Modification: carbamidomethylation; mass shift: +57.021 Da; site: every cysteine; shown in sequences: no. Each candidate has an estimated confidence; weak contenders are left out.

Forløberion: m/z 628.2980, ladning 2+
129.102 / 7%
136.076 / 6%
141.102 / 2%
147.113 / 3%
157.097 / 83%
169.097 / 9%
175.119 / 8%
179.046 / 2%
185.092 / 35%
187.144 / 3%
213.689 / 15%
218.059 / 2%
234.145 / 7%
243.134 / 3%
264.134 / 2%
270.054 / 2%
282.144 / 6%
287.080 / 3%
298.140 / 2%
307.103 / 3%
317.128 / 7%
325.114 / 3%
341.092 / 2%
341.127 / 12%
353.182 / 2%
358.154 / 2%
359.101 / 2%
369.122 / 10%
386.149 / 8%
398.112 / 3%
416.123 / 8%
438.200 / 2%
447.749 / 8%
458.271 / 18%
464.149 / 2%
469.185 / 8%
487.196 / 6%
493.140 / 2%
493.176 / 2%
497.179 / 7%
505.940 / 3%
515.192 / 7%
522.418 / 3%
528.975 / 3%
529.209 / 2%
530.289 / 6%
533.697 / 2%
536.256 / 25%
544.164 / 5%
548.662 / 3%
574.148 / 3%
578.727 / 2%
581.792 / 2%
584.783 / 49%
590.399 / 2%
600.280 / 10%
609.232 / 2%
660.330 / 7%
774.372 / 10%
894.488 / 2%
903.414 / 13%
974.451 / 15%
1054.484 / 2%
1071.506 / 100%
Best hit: SPPAENSDSPVR
Confidence in the match: 99%
Theoretical neutral mass: 1254.5840 Da
Intensity explained: 65%
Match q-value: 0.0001
Source protein: Supervillin (Svil, Q8K4L3)
Species: Mus musculus
Precursor neutral mass: 1254.581 Da
Identified fragments:
129.102 / 7% "none"
136.076 / 6% "none"
141.102 / 2% "int PA-CO"
147.113 / 3% "none"
157.097 / 83% "a(2)"
169.097 / 9% "int PA"
175.119 / 8% "y(1)"
179.046 / 2% "none"
185.092 / 35% "b(2)"
187.144 / 3% "none"
213.689 / 15% "none"
218.059 / 2% "none"
234.145 / 7% "none"
243.134 / 3% "none"
264.134 / 2% "b(3)-H2O"
270.054 / 2% "none"
282.144 / 6% "b(3)"
287.080 / 3% "none"
298.140 / 2% "int PAE"
307.103 / 3% "none"
317.128 / 7% "none"
325.114 / 3% "none"
341.092 / 2% "none"
341.127 / 12% "none"
353.182 / 2% "b(4)"
358.154 / 2% "none"
359.101 / 2% "none"
369.122 / 10% "none"
386.149 / 8% "none"
398.112 / 3% "none"
416.123 / 8% "none"
438.200 / 2% "none"
447.749 / 8% "none"
458.271 / 18% "y(4)"
464.149 / 2% "none"
469.185 / 8% "none"
487.196 / 6% "none"
493.140 / 2% "none"
493.176 / 2% "none"
497.179 / 7% "none"
505.940 / 3% "none"
515.192 / 7% "none"
522.418 / 3% "none"
528.975 / 3% "none"
529.209 / 2% "none"
530.289 / 6% "none"
533.697 / 2% "none"
536.256 / 25% "y(10)++"
544.164 / 5% "none"
548.662 / 3% "none"
574.148 / 3% "none"
578.727 / 2% "none"
581.792 / 2% "none"
584.783 / 49% "y(11)++"
590.399 / 2% "none"
600.280 / 10% "none"
609.232 / 2% "none"
660.330 / 7% "y(6)"
774.372 / 10% "y(7)"
894.488 / 2% "none"
903.414 / 13% "y(8)"
974.451 / 15% "y(9)"
1054.484 / 2% "y(10)-NH3"
1071.506 / 100% "y(10)"

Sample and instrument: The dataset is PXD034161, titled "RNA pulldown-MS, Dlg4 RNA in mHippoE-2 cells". Source organism: Mus musculus. Experimental condition: strain: mHippoE-2; material: hippocampal cell line lysate; extract: RNA pulldown, streptavidin-agarose, biotin elution. The proteins underwent trypsin digestion. Analysis was carried out on Q Exactive HF.